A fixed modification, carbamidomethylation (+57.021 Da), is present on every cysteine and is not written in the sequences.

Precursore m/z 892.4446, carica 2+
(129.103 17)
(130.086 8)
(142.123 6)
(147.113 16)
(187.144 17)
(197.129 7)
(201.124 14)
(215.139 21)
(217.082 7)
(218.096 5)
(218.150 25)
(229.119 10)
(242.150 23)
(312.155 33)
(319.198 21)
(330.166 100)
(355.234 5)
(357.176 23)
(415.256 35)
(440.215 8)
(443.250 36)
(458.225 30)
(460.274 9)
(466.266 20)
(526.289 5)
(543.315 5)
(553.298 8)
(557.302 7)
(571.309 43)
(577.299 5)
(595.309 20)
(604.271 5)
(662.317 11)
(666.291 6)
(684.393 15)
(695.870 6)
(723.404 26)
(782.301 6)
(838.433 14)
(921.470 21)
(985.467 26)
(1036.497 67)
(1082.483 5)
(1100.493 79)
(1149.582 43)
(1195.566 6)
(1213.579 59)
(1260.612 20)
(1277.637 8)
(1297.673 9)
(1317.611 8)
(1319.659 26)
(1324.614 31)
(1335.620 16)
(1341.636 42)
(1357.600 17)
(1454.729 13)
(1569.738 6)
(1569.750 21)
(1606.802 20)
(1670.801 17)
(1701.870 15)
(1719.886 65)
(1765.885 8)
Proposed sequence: ITDLQLN[Deamidated]M[Oxidation]DKEFTAK
Assignment confidence: firm, 99%
Formula: C77H126N18O28S
Error: +2.1 ppm
Bond coverage: 14 of 14
Protein: YNCE-like beta-propeller domain-containing protein (NCAV_0415, A0A2K5APS5)
Location: 211-225
Observed mass: 1782.875 Da
Residues whose order the peaks leave open: none
Fragment ions:
y1 147.113
y2 218.150
y3 319.198
y4 466.266
y5 595.309
y6 723.404
y7 838.433
y8 985.467
y9 1100.493
y10 1213.579
y11 1341.636
y12 1454.729
y13 1569.750
y14 1670.801
b2 215.139
b3 330.166
b4 443.250
b5 571.309
b6 684.393
y1-18 129.103
y1-17 130.086
y2-17 201.124
y5-18 577.299
y8-64 921.470
y9-64 1036.497
y9-18 1082.483
y10-64 1149.582
y10-18 1195.566
y11-64 1277.637
y11-17 1324.614
y11-18^2+ 662.317
y14-64 1606.802
b2-18 197.129
b3-18 312.155
b5-18 553.298
a2 187.144
a4 415.256
a5 543.315
int TD 217.082
int DL 229.119
int LQ 242.150
int LQL 355.234
int DLQ 357.176
int TDLQ 458.225

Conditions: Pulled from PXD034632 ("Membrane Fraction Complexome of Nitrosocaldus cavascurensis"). The sample was prepared from Candidatus Nitrosocaldus cavascurensis. The sample: material: cell membrane fraction; medium: freshwater medium with 1 mM ammonium chloride and 1 mM pyruvate; setting: bioreactor batch culture at 68 °C, pH 7.0; extract: n-dodecyl-beta-D-maltoside solubilized membrane proteins, blue-native PAGE gel bands. Proteolysis was carried out with trypsin. Measurements were performed with Q Exactive HF as the instrument. Charge deconvolution was applied to those fragments whose charge was readable.